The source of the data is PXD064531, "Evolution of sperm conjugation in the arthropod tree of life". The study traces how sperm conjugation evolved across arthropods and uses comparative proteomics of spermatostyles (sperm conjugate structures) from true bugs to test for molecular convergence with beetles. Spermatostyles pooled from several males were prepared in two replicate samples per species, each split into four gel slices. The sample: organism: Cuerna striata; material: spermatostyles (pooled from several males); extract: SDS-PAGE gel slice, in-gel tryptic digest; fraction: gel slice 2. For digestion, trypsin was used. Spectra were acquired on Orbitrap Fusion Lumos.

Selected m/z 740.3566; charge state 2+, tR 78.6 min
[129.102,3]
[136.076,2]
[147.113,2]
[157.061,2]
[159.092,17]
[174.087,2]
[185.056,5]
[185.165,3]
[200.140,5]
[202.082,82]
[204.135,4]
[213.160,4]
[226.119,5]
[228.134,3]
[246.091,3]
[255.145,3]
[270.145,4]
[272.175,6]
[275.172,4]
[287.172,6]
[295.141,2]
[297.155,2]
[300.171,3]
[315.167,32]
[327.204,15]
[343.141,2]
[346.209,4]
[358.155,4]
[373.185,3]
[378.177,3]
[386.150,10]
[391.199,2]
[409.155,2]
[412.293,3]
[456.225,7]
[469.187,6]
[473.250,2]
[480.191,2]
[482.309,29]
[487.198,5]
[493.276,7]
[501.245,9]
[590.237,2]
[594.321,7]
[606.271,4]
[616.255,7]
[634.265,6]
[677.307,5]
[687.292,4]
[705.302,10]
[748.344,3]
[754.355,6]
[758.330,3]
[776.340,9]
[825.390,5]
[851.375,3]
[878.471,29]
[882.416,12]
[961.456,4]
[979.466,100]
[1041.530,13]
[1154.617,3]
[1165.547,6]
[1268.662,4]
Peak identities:
* 147.113 = y1
* 204.135 = y2
* 275.172 = y3
* 346.209 = y4
* 493.276 = y5
* 594.321 = y6
* 754.355 = y7
* 825.390 = y8
* 882.416 = y9
* 979.466 = y10
* 1165.547 = y11
* 202.082 = b2
* 315.167 = b3
* 501.245 = b4
* 129.102 = y1-H2O
* 961.456 = y10-H2O
* 185.056 = b2-NH3
* 297.155 = b3-H2O
* 174.087 = a2
* 287.172 = a3
* 473.250 = a4
* 200.140 = int(NL-CO)
* 226.119 = int(PGA)
* 228.134 = int(NL)
* 272.175 = int(LW-CO)
* 300.171 = int(LW)
* 386.150 = int(PGAC[Carbamidomethyl])
* 391.199 = int(TFAA)
* 409.155 = int(C[Carbamidomethyl]TF)
* 480.191 = int(AC[Carbamidomethyl]TF)
* 487.198 = int(PGAC[Carbamidomethyl]T)
* 634.265 = int(PGAC[Carbamidomethyl]TF)
* 159.092 = imm. W
Suggested sequence: SNLWPGAC[Carbamidomethyl]TFAAGK
Reliability: 99%
Modified residues: carbamidomethylation on C8
Theoretical neutral mass: 1478.6976 Da
Intensity explained: 66%
Backbone bonds with an ion: 12 of 13
Protein match: Uncharacterized protein (g.19950, A0A1B6F1Q0)
Residues: 72-85
Stretches of unproven order: S1-N2